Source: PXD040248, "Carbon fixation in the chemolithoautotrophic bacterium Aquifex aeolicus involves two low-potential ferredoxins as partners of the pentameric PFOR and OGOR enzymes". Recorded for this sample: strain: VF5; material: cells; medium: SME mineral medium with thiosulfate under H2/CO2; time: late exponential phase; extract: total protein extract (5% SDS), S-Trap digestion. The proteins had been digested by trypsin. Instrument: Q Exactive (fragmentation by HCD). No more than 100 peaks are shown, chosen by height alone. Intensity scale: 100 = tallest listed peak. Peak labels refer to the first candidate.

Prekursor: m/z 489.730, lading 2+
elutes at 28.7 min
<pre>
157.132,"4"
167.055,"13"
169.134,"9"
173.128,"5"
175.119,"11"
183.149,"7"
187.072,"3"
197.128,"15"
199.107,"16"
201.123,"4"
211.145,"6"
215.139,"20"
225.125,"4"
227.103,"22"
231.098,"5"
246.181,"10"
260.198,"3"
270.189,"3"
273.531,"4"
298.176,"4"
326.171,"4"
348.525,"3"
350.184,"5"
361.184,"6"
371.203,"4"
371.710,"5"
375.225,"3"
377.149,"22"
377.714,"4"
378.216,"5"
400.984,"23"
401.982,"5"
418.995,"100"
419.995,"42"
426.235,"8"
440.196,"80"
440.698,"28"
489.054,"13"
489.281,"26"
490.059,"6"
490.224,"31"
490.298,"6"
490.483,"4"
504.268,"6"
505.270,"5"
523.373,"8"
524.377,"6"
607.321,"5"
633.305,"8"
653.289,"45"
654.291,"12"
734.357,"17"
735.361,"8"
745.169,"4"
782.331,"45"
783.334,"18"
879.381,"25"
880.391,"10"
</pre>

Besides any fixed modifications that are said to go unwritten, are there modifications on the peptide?
No, there is none to report.

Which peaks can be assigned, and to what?
y1 +R at 175.119 | y3 +GE at 361.184 | y5 +YE at 653.289 | y6 +E at 782.331 | y7 +P at 879.381 | y7 2+ at 440.196 | b2 +VP at 197.128 | b3 +E at 326.171 | a2 at 169.134 | a3 at 298.176 | int EG at 187.072 | int PE-CO at 199.107 | int PE at 227.103 | y7 2+ isotope at 440.698 | y5 isotope at 654.291 | y6 isotope at 783.334 | y7 isotope at 880.391

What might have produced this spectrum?
VPEYEGER [high, 99%]

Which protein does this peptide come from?
MnmC-like methyltransferase domain-containing protein (aq_1980, O67789), residues 158 to 165.